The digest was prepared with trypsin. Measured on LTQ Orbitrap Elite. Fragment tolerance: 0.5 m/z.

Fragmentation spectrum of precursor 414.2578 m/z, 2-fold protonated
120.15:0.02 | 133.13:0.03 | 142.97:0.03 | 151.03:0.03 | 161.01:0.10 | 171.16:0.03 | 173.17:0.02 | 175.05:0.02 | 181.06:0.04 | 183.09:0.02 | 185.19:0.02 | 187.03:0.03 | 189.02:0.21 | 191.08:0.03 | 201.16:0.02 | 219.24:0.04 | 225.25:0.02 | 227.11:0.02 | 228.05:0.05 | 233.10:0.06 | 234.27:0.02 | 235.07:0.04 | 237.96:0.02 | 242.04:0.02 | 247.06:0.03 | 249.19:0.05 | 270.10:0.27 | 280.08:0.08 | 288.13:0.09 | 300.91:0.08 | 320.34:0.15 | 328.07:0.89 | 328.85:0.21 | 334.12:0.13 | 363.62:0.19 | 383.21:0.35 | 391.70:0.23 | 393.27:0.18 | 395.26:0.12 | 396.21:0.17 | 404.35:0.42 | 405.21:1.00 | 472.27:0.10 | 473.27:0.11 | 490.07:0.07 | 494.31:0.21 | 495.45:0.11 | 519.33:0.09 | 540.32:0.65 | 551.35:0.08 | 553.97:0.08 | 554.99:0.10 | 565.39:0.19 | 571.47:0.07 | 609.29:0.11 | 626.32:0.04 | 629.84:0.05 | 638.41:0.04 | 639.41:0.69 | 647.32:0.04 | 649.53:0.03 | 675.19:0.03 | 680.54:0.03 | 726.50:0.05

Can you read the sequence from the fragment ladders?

Precursor at m/z 414.2578 and 2+, hence neutral mass 826.501 Da.

y series | from C-terminus | start H2O + H+ (19.018):
y? 181.06: +162.04 = a stretch of undetermined residues
y? 280.08: +99.02 = V
y? 393.27: +113.19 = L/I
y? 540.32: +147.05 = F
y? 639.41: +99.09 = V
y? 726.50: +87.09 = S
From the last y ion to the intact peptide (MH+): 101.01 = T

Take a proton (1.007) as the start and read the b series from the N-terminus:
b2 189.02: +188.01 = a gap that fits G + M, or S + T (order open)
b3 288.13: +99.11 = V
b? 647.32: +359.19 = a stretch of undetermined residues
Gap from the last b ion to MH+ - H2O: 162.18 = a stretch of undetermined residues

Putting the steps together: TSVFLV[gap 162.04]. This is not a full sequence. Leu and Ile weigh the same, so both are written L.

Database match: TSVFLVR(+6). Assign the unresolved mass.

Gap 162.04 -> R(+6) (162.121)
Peptide mass: 826.501 Da (calculated).

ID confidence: very strong
Matched peaks: 181.06 -> y1 | 280.08 -> y2 | 393.27 -> y3 | 540.32 -> y4 | 639.41 -> y5 | 320.34 -> y5++ | 726.50 -> y6 | 363.62 -> y6++ | 189.02 -> b2 | 288.13 -> b3 | 647.32 -> b6 | 171.16 -> b2-H2O | 270.10 -> b3-H2O | 161.01 -> a2 | 405.21 -> parent-H2O++ | 120.15 -> imm(F)